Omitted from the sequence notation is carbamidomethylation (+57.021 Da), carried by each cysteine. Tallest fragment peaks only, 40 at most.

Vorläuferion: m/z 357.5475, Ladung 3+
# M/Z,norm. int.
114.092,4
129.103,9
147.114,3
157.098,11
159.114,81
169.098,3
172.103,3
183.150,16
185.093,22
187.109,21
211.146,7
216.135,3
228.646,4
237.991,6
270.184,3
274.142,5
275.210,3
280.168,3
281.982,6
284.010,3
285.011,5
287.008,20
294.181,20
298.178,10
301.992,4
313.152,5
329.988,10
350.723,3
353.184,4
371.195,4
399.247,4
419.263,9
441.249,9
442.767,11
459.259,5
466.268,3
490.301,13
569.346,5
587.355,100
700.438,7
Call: SVSPIPAGSKK, high, 99%
Modifications: none; Monoisotopic mass: 1069.6132 Da; Species: Homo sapiens
Peak identities: y6+ 587.355, a2+ 159.114, int SP 185.093, b2+ 187.109, y6++ 294.181, int PI-CO 183.150, y5+ 490.301, int SP-CO 157.098, y9++ 442.767, int SPI 298.178, y4+ 419.263, y1-H2O+ 129.103, int PAGSK 441.249, y7+ 700.438, int PI 211.146, y6-H2O+ 569.346, int PAGS 313.152, b3+ 274.142, b4+ 371.195, y8++ 399.247, b4-H2O+ 353.184, y7++ 350.723, y1+ 147.114, b5-H2O+ 466.268, b2-H2O+ 169.098, int SPI-H2O 280.168, y2+ 275.210, int SK 216.135

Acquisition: Material from Homo sapiens was analysed. Peptides were fragmented with HCD.